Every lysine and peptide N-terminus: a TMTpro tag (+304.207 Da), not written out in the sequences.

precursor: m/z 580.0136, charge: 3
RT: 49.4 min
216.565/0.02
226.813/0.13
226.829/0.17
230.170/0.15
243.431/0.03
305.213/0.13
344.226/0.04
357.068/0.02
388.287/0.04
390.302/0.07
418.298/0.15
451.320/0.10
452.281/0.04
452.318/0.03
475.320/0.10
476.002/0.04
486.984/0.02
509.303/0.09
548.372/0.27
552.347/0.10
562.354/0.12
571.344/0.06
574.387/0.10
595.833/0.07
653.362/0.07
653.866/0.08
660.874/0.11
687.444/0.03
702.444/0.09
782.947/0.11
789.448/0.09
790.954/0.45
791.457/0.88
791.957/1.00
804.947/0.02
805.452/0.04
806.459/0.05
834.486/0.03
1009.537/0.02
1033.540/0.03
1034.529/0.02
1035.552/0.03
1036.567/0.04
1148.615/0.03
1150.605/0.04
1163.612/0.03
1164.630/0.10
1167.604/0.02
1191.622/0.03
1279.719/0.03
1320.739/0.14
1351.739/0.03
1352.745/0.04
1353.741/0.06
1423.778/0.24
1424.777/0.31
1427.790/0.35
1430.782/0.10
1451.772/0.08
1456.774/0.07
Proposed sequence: IGVQMSNRPK (confidence 99%)
Mods: only the fixed ones
Elemental formula: C63[13C]14H134N18[15N]4O20S
Theoretical neutral mass: 1737.0217 Da
Precursor mass error: -1.5 ppm
Share of listed intensity explained: 20%
Bond coverage: 6 of 9
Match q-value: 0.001
Source protein: D-alanyl-D-alanine carboxypeptidase (Bd3459, Q6MHT0)
Location: 201-210
Taxon: Bdellovibrio bacteriovorus
Observed mass: 1737.019 Da
Order taken from the database: M5-R8
Ions assigned:
305.213  intact tag
344.226  y3-NH3^2
390.302  a1
418.298  b1
451.320  y1
475.320  b2
548.372  y2
574.387  b3
595.833  b8^2
660.874  y9^2
687.444  y3-NH3
702.444  b4
1320.739  y9

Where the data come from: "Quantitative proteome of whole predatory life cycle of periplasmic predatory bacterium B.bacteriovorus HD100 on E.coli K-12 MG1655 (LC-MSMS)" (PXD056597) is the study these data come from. The sample derives from Bdellovibrio bacteriovorus HD100. Experimental condition: strain: HD100 and K-12 MG1655; material: cell pellet; genotype: wild type; medium: Ca/HEPES buffer. Peptides were produced with trypsin as the protease. Measured on Orbitrap Fusion Lumos.